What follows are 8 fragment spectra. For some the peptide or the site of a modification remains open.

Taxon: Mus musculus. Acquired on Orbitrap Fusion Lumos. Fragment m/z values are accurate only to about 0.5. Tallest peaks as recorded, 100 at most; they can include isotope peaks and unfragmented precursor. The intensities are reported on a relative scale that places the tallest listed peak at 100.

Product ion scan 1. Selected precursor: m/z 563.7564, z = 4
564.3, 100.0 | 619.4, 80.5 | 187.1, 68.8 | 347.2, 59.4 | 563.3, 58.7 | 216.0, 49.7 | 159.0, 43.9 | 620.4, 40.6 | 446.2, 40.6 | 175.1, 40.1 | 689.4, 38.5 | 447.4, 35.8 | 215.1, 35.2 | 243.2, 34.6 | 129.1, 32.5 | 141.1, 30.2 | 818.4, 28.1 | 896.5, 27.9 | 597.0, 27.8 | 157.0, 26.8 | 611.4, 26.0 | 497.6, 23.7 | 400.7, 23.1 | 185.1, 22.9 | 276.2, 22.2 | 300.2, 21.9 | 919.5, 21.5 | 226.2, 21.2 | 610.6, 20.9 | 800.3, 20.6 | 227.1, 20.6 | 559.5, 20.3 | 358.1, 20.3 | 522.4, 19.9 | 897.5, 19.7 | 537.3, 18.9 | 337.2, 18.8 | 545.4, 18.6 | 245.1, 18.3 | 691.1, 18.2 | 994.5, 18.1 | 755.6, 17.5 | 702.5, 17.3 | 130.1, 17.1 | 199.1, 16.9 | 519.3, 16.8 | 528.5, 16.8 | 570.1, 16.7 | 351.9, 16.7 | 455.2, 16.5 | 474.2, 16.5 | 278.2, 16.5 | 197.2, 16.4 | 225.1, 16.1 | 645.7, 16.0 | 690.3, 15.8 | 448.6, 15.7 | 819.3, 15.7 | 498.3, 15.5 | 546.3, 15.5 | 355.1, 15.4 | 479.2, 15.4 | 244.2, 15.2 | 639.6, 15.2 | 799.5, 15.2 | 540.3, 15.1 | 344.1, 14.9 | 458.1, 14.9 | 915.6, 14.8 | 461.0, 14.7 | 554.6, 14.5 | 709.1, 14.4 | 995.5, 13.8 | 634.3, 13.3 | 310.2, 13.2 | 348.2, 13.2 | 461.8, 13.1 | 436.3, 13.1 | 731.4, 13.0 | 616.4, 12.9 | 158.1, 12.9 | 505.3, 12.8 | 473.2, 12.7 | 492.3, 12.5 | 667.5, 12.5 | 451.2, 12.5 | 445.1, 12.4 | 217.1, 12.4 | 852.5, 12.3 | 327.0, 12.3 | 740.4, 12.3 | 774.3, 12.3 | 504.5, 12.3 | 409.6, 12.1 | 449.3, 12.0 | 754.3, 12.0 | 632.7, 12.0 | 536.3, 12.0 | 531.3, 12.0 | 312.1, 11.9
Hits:
#1 IADPEHDHTGFLTEY(ph)VATR, probability 98%
Matched intensity: 17%
Order not fixed by the main ion series: I1-A2, P4-G10, F11-L12
Assignments: 175.1 [y1] | 185.1 [b2] | 276.2 [y2] | 300.2 [b3] | 347.2 [y3] | 446.2 [y4] | 537.3 [b10 2+] | 667.5 [b12 2+] | 689.4 [y5] | 690.3 [y5 iso1] | 800.3 [y6-H2O] | 818.4 [y6] | 819.3 [y6 iso1] | 919.5 [y7]

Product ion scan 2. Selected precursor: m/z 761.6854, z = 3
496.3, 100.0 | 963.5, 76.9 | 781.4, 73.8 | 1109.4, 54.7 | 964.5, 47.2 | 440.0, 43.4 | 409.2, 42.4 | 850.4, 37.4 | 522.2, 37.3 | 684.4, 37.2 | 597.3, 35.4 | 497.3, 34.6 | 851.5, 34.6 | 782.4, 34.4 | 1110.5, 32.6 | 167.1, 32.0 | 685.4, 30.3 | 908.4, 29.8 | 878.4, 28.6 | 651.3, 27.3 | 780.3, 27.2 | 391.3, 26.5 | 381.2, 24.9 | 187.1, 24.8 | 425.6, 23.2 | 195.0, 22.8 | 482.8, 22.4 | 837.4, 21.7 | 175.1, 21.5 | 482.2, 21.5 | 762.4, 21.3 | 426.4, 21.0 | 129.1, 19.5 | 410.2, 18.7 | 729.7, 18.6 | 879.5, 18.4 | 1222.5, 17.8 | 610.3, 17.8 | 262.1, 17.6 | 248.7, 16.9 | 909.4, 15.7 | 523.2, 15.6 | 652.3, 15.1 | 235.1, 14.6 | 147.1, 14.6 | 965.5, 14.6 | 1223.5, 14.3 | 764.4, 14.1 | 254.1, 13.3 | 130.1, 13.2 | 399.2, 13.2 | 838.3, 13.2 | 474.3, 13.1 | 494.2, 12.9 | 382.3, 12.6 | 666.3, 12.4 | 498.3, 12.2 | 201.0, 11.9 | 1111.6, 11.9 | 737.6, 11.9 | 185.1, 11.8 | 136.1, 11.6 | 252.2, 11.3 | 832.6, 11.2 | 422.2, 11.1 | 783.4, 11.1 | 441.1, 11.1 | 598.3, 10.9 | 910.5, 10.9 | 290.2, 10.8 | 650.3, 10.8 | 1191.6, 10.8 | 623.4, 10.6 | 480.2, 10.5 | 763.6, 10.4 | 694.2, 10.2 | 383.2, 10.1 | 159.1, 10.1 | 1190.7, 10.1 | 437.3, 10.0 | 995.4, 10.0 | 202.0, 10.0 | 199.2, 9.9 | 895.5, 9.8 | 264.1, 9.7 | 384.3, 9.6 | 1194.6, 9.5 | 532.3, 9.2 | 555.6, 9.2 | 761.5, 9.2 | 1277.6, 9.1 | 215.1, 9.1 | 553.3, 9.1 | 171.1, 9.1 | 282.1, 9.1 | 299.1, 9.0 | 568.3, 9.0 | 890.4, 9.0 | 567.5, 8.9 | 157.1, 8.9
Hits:
#1 DVGHLEEGASGGLLS(ph)PSTPHSR, probability 99%
Matched intensity: 55%
Order not fixed by the main ion series: D1-V2, G3-H4, L14-S15
Assignments: 157.1 [y1-H2O] | 175.1 [y1] | 187.1 [a2] | 215.1 [b2] | 254.1 [b3-H2O] | 262.1 [y2] | 381.2 [y3-H2O or a4] | 399.2 [y3] | 409.2 [b4] | 494.2 [a5] | 496.3 [y4] | 497.3 [y4 iso1] | 522.2 [b5] | 523.2 [b5 iso1] | 597.3 [y5] | 598.3 [y5 iso1] | 651.3 [b6] | 652.3 [b6 iso1] | 666.3 [y6-H2O] | 684.4 [y6] | 764.4 [y7-NH3] | 780.3 [b7] | 781.4 [y7] | 782.4 [y7 iso1] | 832.6 [y17-H3PO4 2+] | 837.4 [b8] | 838.3 [b8 iso1] | 850.4 [y8-H3PO4] | 890.4 [b9-H2O] | 908.4 [b9] | 909.4 [b9 iso1] | 963.5 [y9-H3PO4] | 964.5 [y9-H3PO4 iso1] | 995.4 [b10] | 1109.4 [b12] | 1110.5 [b12 iso1] | 1190.7 [y12-H3PO4] | 1222.5 [b13] | 1223.5 [b13 iso1] | 1277.6 [y13-H3PO4]

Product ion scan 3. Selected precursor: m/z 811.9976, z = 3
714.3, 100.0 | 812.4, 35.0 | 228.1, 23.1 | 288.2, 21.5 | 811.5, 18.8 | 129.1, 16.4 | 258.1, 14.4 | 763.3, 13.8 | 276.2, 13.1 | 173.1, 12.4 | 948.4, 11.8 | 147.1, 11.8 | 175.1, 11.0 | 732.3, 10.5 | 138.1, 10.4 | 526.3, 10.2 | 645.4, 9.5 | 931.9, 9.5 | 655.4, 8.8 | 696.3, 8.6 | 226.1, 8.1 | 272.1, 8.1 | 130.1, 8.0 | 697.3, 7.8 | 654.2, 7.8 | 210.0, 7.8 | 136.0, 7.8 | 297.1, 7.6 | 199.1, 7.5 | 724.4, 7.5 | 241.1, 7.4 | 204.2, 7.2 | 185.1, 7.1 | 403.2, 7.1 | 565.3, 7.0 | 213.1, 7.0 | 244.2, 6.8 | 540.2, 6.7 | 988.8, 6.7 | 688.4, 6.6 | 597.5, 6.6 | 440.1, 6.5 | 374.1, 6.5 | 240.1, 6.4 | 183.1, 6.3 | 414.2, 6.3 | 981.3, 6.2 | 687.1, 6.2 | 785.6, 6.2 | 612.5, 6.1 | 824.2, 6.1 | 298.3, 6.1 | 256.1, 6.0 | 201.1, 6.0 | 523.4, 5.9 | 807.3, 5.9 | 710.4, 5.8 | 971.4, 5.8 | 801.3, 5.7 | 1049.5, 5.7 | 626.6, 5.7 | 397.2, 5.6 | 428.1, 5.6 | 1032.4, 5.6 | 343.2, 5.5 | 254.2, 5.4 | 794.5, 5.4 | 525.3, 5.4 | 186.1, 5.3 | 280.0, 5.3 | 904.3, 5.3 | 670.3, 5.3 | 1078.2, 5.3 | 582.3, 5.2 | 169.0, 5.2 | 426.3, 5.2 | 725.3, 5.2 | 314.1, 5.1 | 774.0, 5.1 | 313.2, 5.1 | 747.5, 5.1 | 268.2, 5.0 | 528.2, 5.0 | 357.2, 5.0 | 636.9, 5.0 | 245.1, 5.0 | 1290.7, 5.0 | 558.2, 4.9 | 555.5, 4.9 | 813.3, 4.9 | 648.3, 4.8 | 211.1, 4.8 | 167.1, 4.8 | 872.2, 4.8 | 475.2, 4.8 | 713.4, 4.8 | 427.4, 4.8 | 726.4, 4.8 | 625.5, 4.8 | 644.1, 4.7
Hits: unassigned

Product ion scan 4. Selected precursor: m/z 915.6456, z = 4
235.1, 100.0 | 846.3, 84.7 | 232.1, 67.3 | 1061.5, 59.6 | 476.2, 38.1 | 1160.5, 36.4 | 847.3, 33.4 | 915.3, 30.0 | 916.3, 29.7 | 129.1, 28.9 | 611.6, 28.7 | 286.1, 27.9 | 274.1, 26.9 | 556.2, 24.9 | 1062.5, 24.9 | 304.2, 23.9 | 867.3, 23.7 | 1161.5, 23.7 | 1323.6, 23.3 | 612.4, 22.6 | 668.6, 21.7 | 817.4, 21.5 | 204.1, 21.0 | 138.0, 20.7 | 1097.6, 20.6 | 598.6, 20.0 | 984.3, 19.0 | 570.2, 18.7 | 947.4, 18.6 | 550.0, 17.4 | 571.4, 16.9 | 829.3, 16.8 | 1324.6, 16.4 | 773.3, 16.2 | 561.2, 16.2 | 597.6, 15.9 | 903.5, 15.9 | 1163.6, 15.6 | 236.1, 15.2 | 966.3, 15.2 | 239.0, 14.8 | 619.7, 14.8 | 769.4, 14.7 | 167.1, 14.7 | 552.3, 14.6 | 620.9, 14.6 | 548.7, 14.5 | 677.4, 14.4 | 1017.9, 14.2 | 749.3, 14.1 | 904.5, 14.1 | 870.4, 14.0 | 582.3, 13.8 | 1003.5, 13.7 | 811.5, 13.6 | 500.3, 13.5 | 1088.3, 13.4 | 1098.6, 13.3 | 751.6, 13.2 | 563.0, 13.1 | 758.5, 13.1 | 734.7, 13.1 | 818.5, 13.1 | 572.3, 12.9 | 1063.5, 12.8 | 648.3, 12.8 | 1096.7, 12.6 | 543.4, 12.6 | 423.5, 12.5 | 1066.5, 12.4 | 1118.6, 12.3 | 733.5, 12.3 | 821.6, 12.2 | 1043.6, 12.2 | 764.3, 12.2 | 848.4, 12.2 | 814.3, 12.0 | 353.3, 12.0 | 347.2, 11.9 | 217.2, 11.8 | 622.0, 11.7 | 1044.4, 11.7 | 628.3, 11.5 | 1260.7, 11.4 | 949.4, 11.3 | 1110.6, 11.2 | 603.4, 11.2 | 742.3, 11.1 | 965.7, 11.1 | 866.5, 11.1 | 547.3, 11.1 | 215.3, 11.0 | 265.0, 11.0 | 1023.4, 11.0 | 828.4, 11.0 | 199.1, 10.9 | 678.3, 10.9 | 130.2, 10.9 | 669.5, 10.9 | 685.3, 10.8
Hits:
#1 HPS(ph)PGEESTHTLIASEEQSHTYVNTPTGDEDGR as its M+1 isotope, probability 98%
Matched intensity: 40%
Order not fixed by the main ion series: H1-P2, S3-G5, S8-H10, T11-L12, I13-S15, E16-T21, V23-N24, G28-D29, G32-R33
Assignments: 232.1 [y2] | 235.1 [b2] | 304.2 [b3-H3PO4] | 347.2 [y3] | 476.2 [y4] | 556.2 [b5] | 570.2 [b10 2+] | 628.3 [b12-H3PO4 2+ or b17 3+] | 648.3 [y6] | 677.4 [b12 2+] | 685.3 [b6 or b13-H3PO4 2+] | 749.3 [y7] | 769.4 [b14 2+ or y21 3+] | 814.3 [b7] | 828.4 [y8-H2O or b16-H3PO4 2+] | 829.3 [y8-NH3] | 846.3 [y8] | 847.3 [y8 iso1] | 947.4 [y9] | 984.3 [b9-H2O] | 1017.9 [y18 2+] | 1061.5 [y10 or y19 2+] | 1160.5 [y11] | 1161.5 [y11 iso1] | 1260.7 [y23 2+] | 1323.6 [y12] | 1324.6 [y12 iso1]

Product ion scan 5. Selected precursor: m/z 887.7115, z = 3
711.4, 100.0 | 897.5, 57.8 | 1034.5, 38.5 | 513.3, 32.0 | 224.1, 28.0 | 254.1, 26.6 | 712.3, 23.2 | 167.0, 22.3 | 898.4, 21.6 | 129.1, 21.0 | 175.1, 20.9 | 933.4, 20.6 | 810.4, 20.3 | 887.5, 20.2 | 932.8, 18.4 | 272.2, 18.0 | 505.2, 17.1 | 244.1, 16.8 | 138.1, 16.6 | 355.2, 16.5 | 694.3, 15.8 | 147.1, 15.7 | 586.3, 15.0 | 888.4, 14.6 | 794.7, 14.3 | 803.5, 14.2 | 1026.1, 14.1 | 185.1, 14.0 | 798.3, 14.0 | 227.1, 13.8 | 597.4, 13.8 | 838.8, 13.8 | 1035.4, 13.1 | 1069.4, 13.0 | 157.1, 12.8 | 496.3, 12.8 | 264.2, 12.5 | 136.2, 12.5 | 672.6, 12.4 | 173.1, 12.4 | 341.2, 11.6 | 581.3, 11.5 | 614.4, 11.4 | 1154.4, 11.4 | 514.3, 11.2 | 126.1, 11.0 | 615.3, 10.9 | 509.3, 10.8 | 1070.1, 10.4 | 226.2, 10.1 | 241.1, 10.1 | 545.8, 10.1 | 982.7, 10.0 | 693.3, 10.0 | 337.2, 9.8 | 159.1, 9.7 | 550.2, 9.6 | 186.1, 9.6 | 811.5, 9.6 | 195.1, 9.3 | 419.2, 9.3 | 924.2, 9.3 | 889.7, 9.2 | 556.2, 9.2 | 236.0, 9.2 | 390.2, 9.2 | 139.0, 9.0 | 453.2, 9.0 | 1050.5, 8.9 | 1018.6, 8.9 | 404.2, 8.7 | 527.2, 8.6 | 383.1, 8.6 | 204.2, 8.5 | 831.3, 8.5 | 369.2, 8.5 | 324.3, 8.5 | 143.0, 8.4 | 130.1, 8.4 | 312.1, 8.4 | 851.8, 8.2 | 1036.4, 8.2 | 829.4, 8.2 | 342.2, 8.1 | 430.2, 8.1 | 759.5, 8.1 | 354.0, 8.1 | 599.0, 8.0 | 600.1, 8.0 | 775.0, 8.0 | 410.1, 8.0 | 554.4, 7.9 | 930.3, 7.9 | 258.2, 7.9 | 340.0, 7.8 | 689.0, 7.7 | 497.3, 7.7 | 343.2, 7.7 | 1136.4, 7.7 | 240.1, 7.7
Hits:
#1 ATS(ph)PSSSVSGDFDDGHHSVPTPGPSR, probability 85%
#2 ATSPS(ph)SSVSGDFDDGHHSVPTPGPSR, probability 10%
Matched intensity: 37%
Order not fixed by the main ion series: A1-T2, P4-S5, V8-D11, F12-D13, D14-H16, P22-S25
Assignments, taking the likeliest candidate: 157.1 [y1-H2O] | 173.1 [b2] | 175.1 [y1] | 312.1 [a3] | 340.0 [b3] | 341.2 [y3-H2O] | 513.3 [y5] | 514.3 [y5 iso1] | 614.4 [y6] | 672.6 [y13 2+] | 693.3 [y7-H2O] | 694.3 [y7-NH3] | 711.4 [y7] | 712.3 [y7 iso1] | 775.0 [y23 3+] | 803.5 [y15 2+] | 810.4 [y8] | 811.5 [y8 iso1] | 897.5 [y9] | 898.4 [y9 iso1] | 982.7 [y19 2+] | 1026.1 [y20 2+ or b21-H3PO4 2+] | 1034.5 [y10] | 1035.4 [y10 iso1] | 1069.4 [y21 2+]

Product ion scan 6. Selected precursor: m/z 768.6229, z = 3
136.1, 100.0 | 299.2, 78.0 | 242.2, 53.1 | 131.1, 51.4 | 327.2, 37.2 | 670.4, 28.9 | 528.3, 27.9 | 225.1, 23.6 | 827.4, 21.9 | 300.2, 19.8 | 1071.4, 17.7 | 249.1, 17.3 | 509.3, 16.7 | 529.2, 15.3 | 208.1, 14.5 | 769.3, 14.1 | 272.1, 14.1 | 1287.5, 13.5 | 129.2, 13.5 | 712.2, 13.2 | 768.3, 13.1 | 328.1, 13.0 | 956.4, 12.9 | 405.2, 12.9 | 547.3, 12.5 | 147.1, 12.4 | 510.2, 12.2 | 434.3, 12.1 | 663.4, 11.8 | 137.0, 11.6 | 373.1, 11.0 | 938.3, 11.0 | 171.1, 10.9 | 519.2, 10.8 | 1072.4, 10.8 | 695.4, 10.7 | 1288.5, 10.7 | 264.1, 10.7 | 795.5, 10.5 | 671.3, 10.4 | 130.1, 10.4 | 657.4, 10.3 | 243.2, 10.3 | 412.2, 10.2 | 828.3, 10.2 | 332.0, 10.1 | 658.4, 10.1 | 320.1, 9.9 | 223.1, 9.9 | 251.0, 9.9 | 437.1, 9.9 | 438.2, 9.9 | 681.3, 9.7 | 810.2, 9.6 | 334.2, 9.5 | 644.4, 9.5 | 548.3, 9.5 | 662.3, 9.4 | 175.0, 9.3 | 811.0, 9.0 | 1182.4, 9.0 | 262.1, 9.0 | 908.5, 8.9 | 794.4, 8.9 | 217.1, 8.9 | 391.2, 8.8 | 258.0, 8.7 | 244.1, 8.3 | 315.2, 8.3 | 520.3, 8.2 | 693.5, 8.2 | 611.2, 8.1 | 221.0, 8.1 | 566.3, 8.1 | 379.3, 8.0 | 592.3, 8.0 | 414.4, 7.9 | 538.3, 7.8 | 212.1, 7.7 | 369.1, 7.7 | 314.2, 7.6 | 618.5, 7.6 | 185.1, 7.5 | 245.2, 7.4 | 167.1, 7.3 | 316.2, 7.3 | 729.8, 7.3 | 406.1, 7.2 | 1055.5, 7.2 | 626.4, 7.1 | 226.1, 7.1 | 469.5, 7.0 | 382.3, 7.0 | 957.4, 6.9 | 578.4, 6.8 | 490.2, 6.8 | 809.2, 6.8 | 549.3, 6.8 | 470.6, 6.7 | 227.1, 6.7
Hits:
#1 LQYYYSTSEDEDS(ph)DHEDK, probability 98%
Matched intensity: 29%
Order not fixed by the main ion series: L1-Q2, Y4-T7, S8-D12, S13-D14
Assignments: 129.2 [y1-H2O] | 136.1 [immonium Y] | 147.1 [y1] | 225.1 [b2-NH3] | 242.2 [b2] | 262.1 [y2] | 373.1 [y3-H2O] | 391.2 [y3] | 405.2 [b3] | 414.4 [y7-H3PO4 2+] | 528.3 [y4] | 644.4 [y11-H3PO4 2+] | 693.5 [y11 2+] | 712.2 [y6-H3PO4] | 810.2 [y6] | 827.4 [y7-H3PO4] | 828.3 [y7-H3PO4 iso1] | 956.4 [y8-H3PO4] | 1287.5 [y11-H3PO4] | 1288.5 [y11-H3PO4 iso1]

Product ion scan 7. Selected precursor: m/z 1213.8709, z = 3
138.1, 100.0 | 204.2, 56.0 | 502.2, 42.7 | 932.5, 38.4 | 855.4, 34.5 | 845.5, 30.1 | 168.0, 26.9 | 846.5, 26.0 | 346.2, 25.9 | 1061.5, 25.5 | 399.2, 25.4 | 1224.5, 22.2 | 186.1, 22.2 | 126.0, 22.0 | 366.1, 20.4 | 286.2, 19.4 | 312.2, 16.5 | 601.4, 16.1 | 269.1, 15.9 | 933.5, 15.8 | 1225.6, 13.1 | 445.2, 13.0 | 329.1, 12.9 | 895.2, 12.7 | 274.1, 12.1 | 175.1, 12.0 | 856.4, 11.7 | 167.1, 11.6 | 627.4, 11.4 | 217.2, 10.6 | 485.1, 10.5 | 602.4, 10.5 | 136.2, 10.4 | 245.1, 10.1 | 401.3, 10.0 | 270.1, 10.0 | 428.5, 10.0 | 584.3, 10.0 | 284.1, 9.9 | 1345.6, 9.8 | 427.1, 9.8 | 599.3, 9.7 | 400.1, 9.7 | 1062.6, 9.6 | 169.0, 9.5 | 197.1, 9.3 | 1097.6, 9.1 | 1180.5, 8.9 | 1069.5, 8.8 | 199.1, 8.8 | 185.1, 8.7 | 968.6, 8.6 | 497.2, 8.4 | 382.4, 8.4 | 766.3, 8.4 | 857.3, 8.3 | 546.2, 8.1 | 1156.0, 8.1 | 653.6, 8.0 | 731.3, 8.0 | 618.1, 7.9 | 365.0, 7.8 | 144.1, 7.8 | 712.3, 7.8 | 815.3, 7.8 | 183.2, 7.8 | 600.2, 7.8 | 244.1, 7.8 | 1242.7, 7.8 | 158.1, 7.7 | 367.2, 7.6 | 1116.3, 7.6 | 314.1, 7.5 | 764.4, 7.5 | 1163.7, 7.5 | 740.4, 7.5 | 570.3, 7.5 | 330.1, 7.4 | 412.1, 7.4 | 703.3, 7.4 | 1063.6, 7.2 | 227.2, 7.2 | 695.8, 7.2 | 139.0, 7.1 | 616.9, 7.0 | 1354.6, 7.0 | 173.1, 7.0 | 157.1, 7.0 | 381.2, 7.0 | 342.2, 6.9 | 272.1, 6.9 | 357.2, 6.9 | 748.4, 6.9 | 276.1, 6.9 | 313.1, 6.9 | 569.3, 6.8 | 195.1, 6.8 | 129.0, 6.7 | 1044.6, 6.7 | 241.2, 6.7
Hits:
#1 ERPPFIDLETFNAGSDAGSDS(ph)EYESPFVGVGNR, probability 45%
#2 ERPPFIDLETFNAGSDAGS(ph)DSEYESPFVGVGNR, probability 35%
#3 ERPPFIDLETFNAGS(ph)DAGSDSEYESPFVGVGNR, probability 15%
Assignments, taking the likeliest candidate: 136.2 [immonium Y] | 157.1 [y1-H2O] | 158.1 [y1-NH3] | 175.1 [y1] | 269.1 [b2-NH3] | 272.1 [y2-NH3] | 286.2 [b2] | 314.1 [b5 2+] | 329.1 [y3-NH3] | 346.2 [y3] | 445.2 [y4] | 502.2 [y5] | 584.3 [y6-NH3] | 599.3 [a5] | 601.4 [y6] | 627.4 [b5] | 731.3 [y7-NH3] | 740.4 [b6] | 748.4 [y7] | 845.5 [y8] | 855.4 [b7] | 856.4 [b7 iso1] | 932.5 [y9] | 933.5 [y9 iso1] | 968.6 [b8] | 1044.6 [y10-NH3] | 1061.5 [y10] | 1062.6 [y10 iso1] | 1069.5 [a9] | 1097.6 [b9] | 1224.5 [y11] | 1225.6 [y11 iso1] | 1345.6 [b11] | 1354.6 [b24 2+]

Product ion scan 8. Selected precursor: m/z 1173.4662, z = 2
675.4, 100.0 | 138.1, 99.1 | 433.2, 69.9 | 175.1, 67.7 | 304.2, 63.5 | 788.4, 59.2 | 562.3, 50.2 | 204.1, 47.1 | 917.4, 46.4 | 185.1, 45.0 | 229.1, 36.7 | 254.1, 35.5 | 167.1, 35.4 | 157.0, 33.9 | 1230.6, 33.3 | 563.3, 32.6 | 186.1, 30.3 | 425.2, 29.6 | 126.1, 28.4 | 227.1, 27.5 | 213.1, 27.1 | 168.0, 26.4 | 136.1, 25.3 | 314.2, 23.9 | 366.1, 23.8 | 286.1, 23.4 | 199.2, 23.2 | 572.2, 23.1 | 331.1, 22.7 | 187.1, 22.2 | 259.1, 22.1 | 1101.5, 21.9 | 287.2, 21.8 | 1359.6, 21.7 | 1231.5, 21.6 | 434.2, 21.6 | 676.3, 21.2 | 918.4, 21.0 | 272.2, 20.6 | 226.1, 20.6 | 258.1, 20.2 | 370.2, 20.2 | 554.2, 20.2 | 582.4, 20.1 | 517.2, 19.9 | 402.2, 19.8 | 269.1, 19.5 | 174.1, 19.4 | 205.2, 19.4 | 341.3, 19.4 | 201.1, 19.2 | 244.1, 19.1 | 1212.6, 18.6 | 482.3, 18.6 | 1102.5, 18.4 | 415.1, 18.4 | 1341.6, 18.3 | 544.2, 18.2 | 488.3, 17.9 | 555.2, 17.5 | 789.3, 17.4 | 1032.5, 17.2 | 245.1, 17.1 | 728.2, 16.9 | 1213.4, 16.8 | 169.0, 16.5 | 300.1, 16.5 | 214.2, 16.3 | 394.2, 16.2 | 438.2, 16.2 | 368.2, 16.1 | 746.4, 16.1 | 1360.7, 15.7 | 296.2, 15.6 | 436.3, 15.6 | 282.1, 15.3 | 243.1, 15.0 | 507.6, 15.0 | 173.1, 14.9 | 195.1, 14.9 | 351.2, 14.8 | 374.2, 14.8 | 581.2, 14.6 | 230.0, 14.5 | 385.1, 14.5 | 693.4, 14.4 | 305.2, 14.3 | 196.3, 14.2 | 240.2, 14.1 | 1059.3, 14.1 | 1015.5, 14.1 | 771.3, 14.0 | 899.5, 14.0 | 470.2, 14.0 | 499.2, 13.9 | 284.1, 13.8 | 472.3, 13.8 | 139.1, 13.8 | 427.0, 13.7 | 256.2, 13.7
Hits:
#1 (ac)-MLDPSSSEEES(ph)DEILEEER, probability 45%
#2 (ac)-MLDPS(ph)SSEEESDEILEEER, probability 20%
#3 (ac)-MLDPSSS(ph)EEESDEILEEER, probability 15%
#4 (ac)-MLDPSS(ph)SEEESDEILEEER, probability 15%
Assignments, taking the likeliest candidate: 174.1 [b1] | 175.1 [y1] | 304.2 [y2] | 374.2 [a3] | 402.2 [b3] | 433.2 [y3] | 434.2 [y3 iso1] | 499.2 [b4] | 562.3 [y4] | 675.4 [y5] | 676.3 [y5 iso1] | 788.4 [y6] | 789.3 [y6 iso1] | 899.5 [y7-H2O] | 917.4 [y7] | 918.4 [y7 iso1] | 1015.5 [y8-NH3] | 1032.5 [y8] | 1101.5 [y9-H3PO4] | 1102.5 [y9-H3PO4 iso1] | 1230.6 [y10-H3PO4] | 1231.5 [y10-H3PO4 iso1] | 1359.6 [y11-H3PO4] | 1360.7 [y11-H3PO4 iso1]